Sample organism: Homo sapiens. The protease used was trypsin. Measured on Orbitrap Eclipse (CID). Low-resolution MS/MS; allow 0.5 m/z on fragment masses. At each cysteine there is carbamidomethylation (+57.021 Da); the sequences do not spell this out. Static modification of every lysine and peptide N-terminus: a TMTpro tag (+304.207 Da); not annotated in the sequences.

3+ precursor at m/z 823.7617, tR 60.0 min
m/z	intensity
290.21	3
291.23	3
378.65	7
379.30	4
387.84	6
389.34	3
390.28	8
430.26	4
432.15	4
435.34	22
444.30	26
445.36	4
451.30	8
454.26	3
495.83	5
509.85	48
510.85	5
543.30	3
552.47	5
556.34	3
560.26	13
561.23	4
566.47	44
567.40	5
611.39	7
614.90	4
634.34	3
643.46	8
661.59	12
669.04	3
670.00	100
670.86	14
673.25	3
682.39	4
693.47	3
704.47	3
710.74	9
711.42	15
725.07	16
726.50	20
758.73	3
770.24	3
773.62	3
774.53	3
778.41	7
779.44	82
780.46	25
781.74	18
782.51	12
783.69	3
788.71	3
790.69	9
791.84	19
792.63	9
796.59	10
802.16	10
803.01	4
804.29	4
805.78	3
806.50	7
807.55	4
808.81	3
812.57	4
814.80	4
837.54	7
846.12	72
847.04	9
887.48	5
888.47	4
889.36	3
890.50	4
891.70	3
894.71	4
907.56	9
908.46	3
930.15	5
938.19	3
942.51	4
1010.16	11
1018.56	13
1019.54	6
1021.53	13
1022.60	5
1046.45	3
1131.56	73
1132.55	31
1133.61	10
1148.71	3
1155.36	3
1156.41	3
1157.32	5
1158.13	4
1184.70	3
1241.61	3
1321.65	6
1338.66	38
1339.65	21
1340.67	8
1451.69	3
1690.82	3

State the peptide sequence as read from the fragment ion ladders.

In neutral form, the 3+ precursor at m/z 823.7617 has a mass of 2468.263 Da.

Reading the y ions from the C-terminus, with water plus a proton (19.018) as the start:
y1 451.30: +432.28 = K(+304.21)
y2 611.39: +160.09 = C(+57.02)
y3 682.39: +71.00 = A
y4 779.44: +97.05 = P
y5 907.56: +128.12 = Q
y6 1021.53: +113.97 = N
y7 1184.70: +163.17 = Y
y8 1241.61: +56.91 = G
y9 1338.66: +97.05 = P
y10 1451.69: +113.03 = L/I
The last y ion falls 1017.58 short of MH+, which corresponds to an unresolved gap

b ladder from the N-terminus, baseline proton = 1.007:
b? 556.34: +555.33 = a gap that fits H + N, after taking off the terminal +304.21 (order open)
b? 887.48: +331.14 = an unresolved gap
b? 1018.56: +131.08 = M
b? 1131.56: +113.00 = L/I
b? 1690.82: +559.26 = an unresolved gap

Together the steps give <555.33><331.14>MLPGYNQPACK, with each open stretch written as its mass. Mass does not tell L from I, so L stands for either.

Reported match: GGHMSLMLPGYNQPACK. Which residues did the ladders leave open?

(+304.21)-GGH weighs 555.309, for the gap of 555.33.
MSL weighs 331.157, for the gap of 331.14.
Total: 2468.262 Da calculated, 2468.263 Da from the precursor.

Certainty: confident, 99%
Marked peaks: 451.30 -> y1; 611.39 -> y2; 682.39 -> y3; 779.44 -> y4; 390.28 -> y4^2+; 907.56 -> y5; 454.26 -> y5^2+; 1021.53 -> y6; 1184.70 -> y7; 1241.61 -> y8; 1338.66 -> y9; 670.00 -> y9^2+; 1451.69 -> y10; 726.50 -> y10^2+; 791.84 -> y11^2+; 556.34 -> b3; 887.48 -> b6; 444.30 -> b6^2+; 1018.56 -> b7; 509.85 -> b7^2+; 1131.56 -> b8; 566.47 -> b8^2+; 614.90 -> b9^2+; 643.46 -> b10^2+; 725.07 -> b11^2+; 781.74 -> b12^2+; 1690.82 -> b13; 846.12 -> b13^2+; 930.15 -> b15^2+; 1010.16 -> b16^2+; 890.50 -> y5-17; 1321.65 -> y9-17; 435.34 -> b6-18^2+; 780.46 -> y4 iso1; 891.70 -> y5-17 iso1; 908.46 -> y5 iso1; 1019.54 -> b7 iso1; 1022.60 -> y6 iso1; 1132.55 -> b8 iso1; 1339.65 -> y9 iso1